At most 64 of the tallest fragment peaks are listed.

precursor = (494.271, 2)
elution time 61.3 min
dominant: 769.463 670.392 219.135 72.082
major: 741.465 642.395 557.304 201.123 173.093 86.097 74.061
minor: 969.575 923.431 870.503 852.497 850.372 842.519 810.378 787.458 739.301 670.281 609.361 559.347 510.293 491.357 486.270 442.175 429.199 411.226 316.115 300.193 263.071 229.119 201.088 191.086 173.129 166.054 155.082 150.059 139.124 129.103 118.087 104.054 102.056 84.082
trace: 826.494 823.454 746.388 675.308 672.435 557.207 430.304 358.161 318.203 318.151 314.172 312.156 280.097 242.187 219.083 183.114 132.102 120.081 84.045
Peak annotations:
118.09 → y1
430.30 → y4
559.35 → y5
672.44 → y6
787.46 → y7
201.09 → b2
316.12 → b3
429.20 → b4
173.09 → a2
314.17 → IEA internal
358.16 → EDI internal
72.08 → immonium V
84.05 → immonium E-H2O
84.08 → immonium K-NH3
86.10 → immonium L/I
102.06 → immonium E
Peptide matches:
1. AEDIEALKV 98%
Chemical formula: C43H74N10O16 | Theoretical neutral mass: 986.5284 Da | Explained intensity: 28% | Protein match: Transmembrane and coiled-coil domain protein 3 (TMCC3, Q9ULS5) | Protein's organism: Homo sapiens | Order taken from the database: A1-E2, A6-K8

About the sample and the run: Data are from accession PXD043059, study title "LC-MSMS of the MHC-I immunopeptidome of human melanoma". Sample species: Homo sapiens. Conditions of this sample: extract: MHC class I immunoprecipitated peptides. The peptides under study were measured in the absence of a protease digestion step. Spectra from orbitrap.